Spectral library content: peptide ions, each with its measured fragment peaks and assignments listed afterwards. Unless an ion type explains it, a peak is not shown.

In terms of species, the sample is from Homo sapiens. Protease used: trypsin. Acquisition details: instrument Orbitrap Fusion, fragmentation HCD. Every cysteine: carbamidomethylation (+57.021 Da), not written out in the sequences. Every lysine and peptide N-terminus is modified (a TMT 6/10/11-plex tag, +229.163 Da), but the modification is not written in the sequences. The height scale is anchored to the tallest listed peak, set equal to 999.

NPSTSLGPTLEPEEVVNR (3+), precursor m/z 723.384
(171.113, 124) <internal-LG>, (175.118, 352) <y1>, (181.096, 188) <internal-PT-H2O>, (199.107, 212) <internal-PT>
(227.102, 108) <internal-EP>, (230.170, 927) <cleaved tag>, (238.118, 170) <internal-GPT-H2O>, (256.129, 75) <internal-GPT>
(344.213, 342) <b1>, (356.144, 151) <internal-EPE>, (388.232, 73) <y3>, (421.721, 73) <y7++>
(487.299, 126) <y4>, (528.295, 86) <b3>, (611.337, 99) <b4-H2O>, (616.340, 172) <y5>
(629.342, 164) <b4>, (688.379, 77) <a5>, (698.362, 217) <b5-H2O>, (716.376, 450) <b5>
(745.378, 142) <y6>, (801.465, 91) <a6>, (811.451, 94) <b6-H2O>, (829.458, 291) <b6>
(842.434, 999) <y7>, (886.485, 416) <b7>, (971.477, 211) <y8>, (1084.574, 176) <b9>
(1282.651, 70) <y11>
Estimated probability: 0.99

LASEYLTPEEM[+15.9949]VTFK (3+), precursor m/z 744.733
(120.080, 212) <imm(F)>, (136.075, 164) <imm(Y)>, (230.169, 999) <cleaved tag>, (315.257, 53) <a1>
(343.253, 104) <b1>, (356.145, 117) <internal-PEE>, (376.275, 299) <y1>, (414.291, 48) <b2>
(501.327, 52) <b3>, (503.182, 55) <internal-PEEM[+15.9949]>, (523.343, 165) <y2>, (624.389, 253) <y3>
(630.364, 272) <b4>, (723.459, 93) <y4>, (765.435, 53) <a5>, (793.428, 250) <b5>
(806.494, 38) <y5-CH4SO>, (906.514, 188) <b6>, (1007.557, 127) <b7>
Estimated probability: 0.99

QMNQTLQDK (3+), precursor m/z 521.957
(230.170, 999) <cleaved tag>, (330.229, 66) <a1>, (358.228, 430) <b1>, (376.275, 721) <y1>
(461.276, 61) <a2>, (489.268, 219) <b2>, (491.304, 409) <y2>, (601.352, 59) <y3-H2O>
(602.334, 226) <y3-NH3>, (603.312, 392) <b3>, (619.360, 457) <y3>, (703.371, 105) <a4>
(731.368, 258) <b4>, (732.452, 114) <y4>, (832.418, 138) <b5>
Estimated probability: 0.99